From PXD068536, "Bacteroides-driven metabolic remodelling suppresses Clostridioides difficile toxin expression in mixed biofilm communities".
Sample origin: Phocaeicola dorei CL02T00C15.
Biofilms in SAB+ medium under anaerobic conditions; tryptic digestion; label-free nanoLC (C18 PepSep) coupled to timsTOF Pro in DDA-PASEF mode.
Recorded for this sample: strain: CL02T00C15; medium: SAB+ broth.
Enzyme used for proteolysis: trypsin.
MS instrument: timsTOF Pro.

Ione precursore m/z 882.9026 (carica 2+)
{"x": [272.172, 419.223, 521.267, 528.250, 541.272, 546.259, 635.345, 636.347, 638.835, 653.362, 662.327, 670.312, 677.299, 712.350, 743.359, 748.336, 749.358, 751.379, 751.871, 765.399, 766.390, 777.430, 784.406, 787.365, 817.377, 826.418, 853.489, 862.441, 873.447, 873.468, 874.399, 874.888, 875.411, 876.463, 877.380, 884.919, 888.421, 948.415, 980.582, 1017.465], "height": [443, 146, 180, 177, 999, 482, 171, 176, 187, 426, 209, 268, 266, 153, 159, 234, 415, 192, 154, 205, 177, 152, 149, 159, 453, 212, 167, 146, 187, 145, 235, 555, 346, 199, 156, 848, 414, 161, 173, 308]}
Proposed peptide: MATELMAEAFEPGDPR [99%]
Formula: C75H117N19O26S2; Monoisotopic mass: 1763.7859 Da; Precursor error: +2.7 ppm; Share of listed intensity explained: 40%; Backbone bonds with an ion: 8 of 15; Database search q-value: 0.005; Cleavage: one end was not made by the enzyme; Residues whose order the peaks leave open: M1-L5, P12-D14, P15-R16
Peak assignments:
| m/z | ion |
|---|---|
| 541.27 | y5 |
| 546.26 | b5 |
| 817.38 | y7 |
| 272.17 | y2 |
| 888.42 | y8 |
| 1017.47 | y9 |
| 670.31 | y6 |
| 677.30 | b6 |
| 748.34 | b7 |
| 528.25 | b5-H2O |
| 948.42 | b9 |
| 877.38 | b8 |